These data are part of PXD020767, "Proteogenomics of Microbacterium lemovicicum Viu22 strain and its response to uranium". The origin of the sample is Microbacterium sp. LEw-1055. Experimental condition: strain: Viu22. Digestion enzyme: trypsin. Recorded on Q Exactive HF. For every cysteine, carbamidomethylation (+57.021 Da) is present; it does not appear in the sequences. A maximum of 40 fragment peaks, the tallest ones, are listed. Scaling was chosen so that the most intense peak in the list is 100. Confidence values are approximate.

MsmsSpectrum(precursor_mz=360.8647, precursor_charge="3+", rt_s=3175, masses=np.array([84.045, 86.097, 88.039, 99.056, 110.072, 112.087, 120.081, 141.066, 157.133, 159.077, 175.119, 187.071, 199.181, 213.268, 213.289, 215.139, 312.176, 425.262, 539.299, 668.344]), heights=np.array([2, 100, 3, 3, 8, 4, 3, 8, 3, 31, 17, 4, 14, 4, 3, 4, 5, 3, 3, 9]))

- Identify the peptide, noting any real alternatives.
  DALLENLHR (prob. 99%)

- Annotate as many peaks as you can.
  84.05 is E-H2O immonium | 86.10 is L/I immonium | 88.04 is a1 | 110.07 is H immonium | 112.09 is R-NH3 immonium | 159.08 is a2 | 175.12 is y1 | 187.07 is b2 | 312.18 is y2 | 425.26 is y3 | 539.30 is y4 | 668.34 is y5

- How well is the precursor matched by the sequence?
  The m/z calculates to 360.8647, so the error is -0.1 ppm.

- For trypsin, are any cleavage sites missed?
  Count: 0.